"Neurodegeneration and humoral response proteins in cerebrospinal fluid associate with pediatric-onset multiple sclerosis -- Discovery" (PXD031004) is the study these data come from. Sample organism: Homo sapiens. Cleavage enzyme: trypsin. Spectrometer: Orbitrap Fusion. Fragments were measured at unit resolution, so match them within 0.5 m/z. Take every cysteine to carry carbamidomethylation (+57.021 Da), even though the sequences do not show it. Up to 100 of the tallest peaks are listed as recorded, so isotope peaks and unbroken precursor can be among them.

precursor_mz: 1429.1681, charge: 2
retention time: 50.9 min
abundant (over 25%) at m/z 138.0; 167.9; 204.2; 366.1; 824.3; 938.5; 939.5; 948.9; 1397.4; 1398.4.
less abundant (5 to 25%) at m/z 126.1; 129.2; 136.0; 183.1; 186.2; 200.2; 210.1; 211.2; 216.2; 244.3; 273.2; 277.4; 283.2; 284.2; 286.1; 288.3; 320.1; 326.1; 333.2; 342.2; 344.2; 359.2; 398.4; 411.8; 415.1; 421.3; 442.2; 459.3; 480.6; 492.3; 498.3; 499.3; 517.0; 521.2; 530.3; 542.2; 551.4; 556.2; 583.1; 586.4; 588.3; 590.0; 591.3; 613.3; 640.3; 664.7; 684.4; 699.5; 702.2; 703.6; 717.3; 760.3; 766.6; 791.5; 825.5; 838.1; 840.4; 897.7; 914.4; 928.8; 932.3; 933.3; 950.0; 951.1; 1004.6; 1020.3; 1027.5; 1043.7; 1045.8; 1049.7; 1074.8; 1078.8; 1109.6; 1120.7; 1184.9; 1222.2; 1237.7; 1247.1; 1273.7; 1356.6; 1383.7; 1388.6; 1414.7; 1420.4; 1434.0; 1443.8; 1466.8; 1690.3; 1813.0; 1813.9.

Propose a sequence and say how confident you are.
SGAQATWTELPWPHEKVDGALCM[+15.9949]EK
Match confidence: 99%

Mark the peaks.
ion	m/z
y7+	824.3
b9-H2O+	914.4
b3+	216.2
b10-H2O+	1027.5
b7-H2O+	684.4
y18++	1078.8
y15+	1813.0
b5-NH3+	398.4
b9+	932.3
b6-H2O+	498.3
b7+	702.2
y15+ iso1	1813.9
y7+ iso1	825.5
p-H2O++	1420.4
b4+	344.2
y12-H2O+	1414.7
y1-H2O+	129.2
b5+	415.1
y4+	583.1
b4-H2O+	326.1
y20++	1222.2

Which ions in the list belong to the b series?
b3, b4, b5, b7 and b9.